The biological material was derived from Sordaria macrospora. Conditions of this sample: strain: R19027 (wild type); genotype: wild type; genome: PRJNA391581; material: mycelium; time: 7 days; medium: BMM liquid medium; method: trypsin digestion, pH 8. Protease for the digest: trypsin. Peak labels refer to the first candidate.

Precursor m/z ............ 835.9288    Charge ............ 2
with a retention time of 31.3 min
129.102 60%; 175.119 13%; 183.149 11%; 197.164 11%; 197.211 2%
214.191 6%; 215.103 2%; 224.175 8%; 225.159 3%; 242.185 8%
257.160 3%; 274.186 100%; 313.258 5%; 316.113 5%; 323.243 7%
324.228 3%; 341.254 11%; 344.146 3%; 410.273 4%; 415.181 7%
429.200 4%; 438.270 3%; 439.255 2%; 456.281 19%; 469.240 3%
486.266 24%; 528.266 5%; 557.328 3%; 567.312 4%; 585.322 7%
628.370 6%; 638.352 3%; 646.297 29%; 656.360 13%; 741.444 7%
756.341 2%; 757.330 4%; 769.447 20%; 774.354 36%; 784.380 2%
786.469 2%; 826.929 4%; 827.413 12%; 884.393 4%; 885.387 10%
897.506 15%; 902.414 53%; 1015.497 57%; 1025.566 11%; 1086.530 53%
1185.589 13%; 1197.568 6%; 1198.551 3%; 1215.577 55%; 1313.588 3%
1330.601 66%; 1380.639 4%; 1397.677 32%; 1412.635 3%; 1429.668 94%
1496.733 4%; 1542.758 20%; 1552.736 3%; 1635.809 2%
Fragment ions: 175.119 (y1), 274.186 (y2), 486.266 (y4), 646.297 (y5), 774.354 (y6), 902.414 (y7), 1015.497 (y8), 1086.530 (y9), 1215.577 (y10), 1330.601 (y11), 1429.668 (y12), 1542.758 (y13), 242.185 (b2), 341.254 (b3), 456.281 (b4), 585.322 (b5), 656.360 (b6), 769.447 (b7), 897.506 (b8), 1025.566 (b9), 1185.589 (b10), 1397.677 (b12), 1496.733 (b13), 257.160 (y2-NH3), 469.240 (y4-NH3), 756.341 (y6-H2O), 757.330 (y6-NH3), 885.387 (y7-NH3), 1197.568 (y10-H2O), 1198.551 (y10-NH3), 1313.588 (y11-NH3), 1412.635 (y12-NH3), 224.175 (b2-H2O), 225.159 (b2-NH3), 323.243 (b3-H2O), 324.228 (b3-NH3), 438.270 (b4-H2O), 439.255 (b4-NH3), 567.312 (b5-H2O), 638.352 (b6-H2O), 1380.639 (b12-NH3), 214.191 (a2), 313.258 (a3), 557.328 (a5), 628.370 (a6), 741.444 (a7), 826.929 (p-H2O++), 827.413 (p-NH3++), 215.103 (VD internal), 316.113 (DEA internal), 344.146 (VDE internal), 415.181 (VDEA internal), 429.200 (DEAL internal)
Best hit: KIVDEALQQC[+57.0215]PDVR (prob. 99%)
Mods: carbamidomethylation on C10
Elemental formula: C70H119N21O24S
Monoisotopic mass: 1669.8458 Da
Cleavages seen: 12 of 13
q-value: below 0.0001
From protein: Acetyl-coenzyme A synthetase (SMACR_04207, A0A8S8ZCQ0)
Location: 218-231